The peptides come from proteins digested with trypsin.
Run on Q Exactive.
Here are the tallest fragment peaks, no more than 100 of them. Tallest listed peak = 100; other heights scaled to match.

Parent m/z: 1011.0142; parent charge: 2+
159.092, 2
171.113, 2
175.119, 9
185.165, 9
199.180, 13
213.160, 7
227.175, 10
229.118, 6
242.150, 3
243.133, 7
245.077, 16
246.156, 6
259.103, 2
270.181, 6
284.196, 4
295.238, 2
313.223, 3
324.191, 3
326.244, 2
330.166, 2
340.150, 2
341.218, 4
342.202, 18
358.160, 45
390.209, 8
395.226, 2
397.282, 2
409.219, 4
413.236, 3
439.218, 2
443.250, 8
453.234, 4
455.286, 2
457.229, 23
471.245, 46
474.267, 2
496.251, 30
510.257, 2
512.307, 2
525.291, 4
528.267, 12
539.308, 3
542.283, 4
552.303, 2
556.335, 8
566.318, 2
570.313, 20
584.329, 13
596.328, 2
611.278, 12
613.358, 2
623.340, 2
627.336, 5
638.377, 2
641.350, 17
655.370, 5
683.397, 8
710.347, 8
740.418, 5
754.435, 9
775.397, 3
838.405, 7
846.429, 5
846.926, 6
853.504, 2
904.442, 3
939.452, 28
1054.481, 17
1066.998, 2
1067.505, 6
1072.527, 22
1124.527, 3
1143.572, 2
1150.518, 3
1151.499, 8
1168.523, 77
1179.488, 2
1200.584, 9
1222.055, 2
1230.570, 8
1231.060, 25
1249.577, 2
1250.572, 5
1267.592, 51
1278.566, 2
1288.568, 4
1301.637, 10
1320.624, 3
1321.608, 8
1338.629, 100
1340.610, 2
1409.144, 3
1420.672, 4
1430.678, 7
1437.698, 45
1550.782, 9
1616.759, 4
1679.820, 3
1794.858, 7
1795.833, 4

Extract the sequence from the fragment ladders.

For precursor m/z 1011.0142 and charge 2+: neutral mass 2020.014 Da.

Beginning at water plus a proton (19.018), read the y ions from the C-terminus:
y1 175.119: +156.101 = R
y2 246.156: +71.037 = A
y3 409.219: +163.063 = Y
y4 496.251: +87.032 = S
y5 611.278: +115.027 = D
y6 710.347: +99.069 = V
y7 838.405: +128.058 = Q
y8 939.452: +101.047 = T
y9 1054.481: +115.029 = D
y10 1168.523: +114.042 = N
y11 1267.592: +99.069 = V
y12 1338.629: +71.037 = A
y13 1437.698: +99.069 = V
y14 1550.782: +113.084 = L/I
y15 1679.820: +129.038 = E
y16 1794.858: +115.038 = D
Difference between MH+ and the last y ion: 226.16 = perhaps L/I + L/I

Here is the b series, read from the N-terminus and starting from a proton (1.007):
b2 227.175: +226.168 = perhaps L/I + L/I
b3 342.202: +115.027 = D
b4 471.245: +129.043 = E
b5 584.329: +113.084 = L/I
b6 683.397: +99.068 = V
b7 754.435: +71.038 = A
b8 853.504: +99.069 = V

These steps get as far as {226.168}DELVAVNDTQVDSYAR, leaving the gaps open. L stands for leucine or isoleucine, which have the same mass.

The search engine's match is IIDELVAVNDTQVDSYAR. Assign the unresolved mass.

The gap of 226.168 is II, calculated 226.168.
The peptide's calculated mass is 2020.011 Da.

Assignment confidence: near certain
Assigned peaks: {"int(VA)": 171.113, "y1": 175.119, "int(LV-CO)": 185.165, "a2": 199.180, "int(LV)": 213.160, "b2": 227.175, "int(ID)": 229.118, "int(EL)": 243.133, "int(DE)": 245.077, "y2": 246.156, "int(VAV)": 270.181, "int(LVA)": 284.196, "b3-H2O": 324.191, "int(IDE-H2O)": 340.150, "b3": 342.202, "int(IDE)": 358.160, "y3": 409.219, "int(ELVA)": 413.236, "a4": 443.250, "b4-H2O": 453.234, "int(DELV)": 457.229, "b4": 471.245, "y4": 496.251, "a5": 556.335, "b5-H2O": 566.318, "b5": 584.329, "y5": 611.278, "b6": 683.397, "y6": 710.347, "b7": 754.435, "y7": 838.405, "b8": 853.504, "y8": 939.452, "y9": 1054.481, "y10-H2O": 1150.518, "y10-NH3": 1151.499, "y10": 1168.523, "y11-H2O": 1249.577, "y11-NH3": 1250.572, "y11": 1267.592, "y12-H2O": 1320.624, "y12-NH3": 1321.608, "y12": 1338.629, "y13-NH3": 1420.672, "y13": 1437.698, "y14": 1550.782, "y15": 1679.820, "y16": 1794.858}